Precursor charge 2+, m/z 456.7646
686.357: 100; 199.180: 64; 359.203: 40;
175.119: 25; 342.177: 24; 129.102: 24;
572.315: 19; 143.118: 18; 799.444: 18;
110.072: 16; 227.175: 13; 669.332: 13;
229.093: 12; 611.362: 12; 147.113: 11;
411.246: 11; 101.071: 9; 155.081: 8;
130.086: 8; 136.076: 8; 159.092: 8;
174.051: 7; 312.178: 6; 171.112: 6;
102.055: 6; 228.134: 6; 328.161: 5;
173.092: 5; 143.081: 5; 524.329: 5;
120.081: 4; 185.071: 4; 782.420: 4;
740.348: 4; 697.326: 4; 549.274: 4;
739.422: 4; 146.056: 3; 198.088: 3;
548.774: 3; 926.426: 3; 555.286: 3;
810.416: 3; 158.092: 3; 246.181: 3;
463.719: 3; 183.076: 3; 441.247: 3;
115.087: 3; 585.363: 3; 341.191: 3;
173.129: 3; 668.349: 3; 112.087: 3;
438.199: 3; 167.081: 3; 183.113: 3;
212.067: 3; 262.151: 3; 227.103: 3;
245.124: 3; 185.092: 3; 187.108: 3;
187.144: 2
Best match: IINNVPSR
Chance of being right: 90%
Modified residues: none; Formula: C39H69N13O12; Theoretical neutral mass: 911.5189 Da; Explained intensity: 60%; Bond coverage: 6 of 7; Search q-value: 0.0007; Protein: Programmed cell death protein 4 (Pdcd4, Q9VY91); Species: Drosophila melanogaster; Observed mass: 911.515 Da; Residues whose order the peaks leave open: N4-V5
Peaks accounted for:
mz,ion
175.119,y1+
262.151,y2+
359.203,y3+
572.315,y5+
686.357,y6+
799.444,y7+
227.175,b2+
158.092,y1-NH3+
245.124,y2-NH3+
341.191,y3-H2O+
342.177,y3-NH3+
441.247,y4-NH3+
555.286,y5-NH3+
668.349,y6-H2O+
669.332,y6-NH3+
782.420,y7-NH3+
199.180,a2+
167.081,int(PS-H2O)
185.092,int(PS)
228.134,int(IN)
229.093,int(NN)
328.161,int(NNV)
112.087,imm R-NH3

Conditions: Material from Drosophila melanogaster was analysed. Proteins were proteolysed with trypsin. The instrument was Q Exactive, and the fragmentation method was HCD.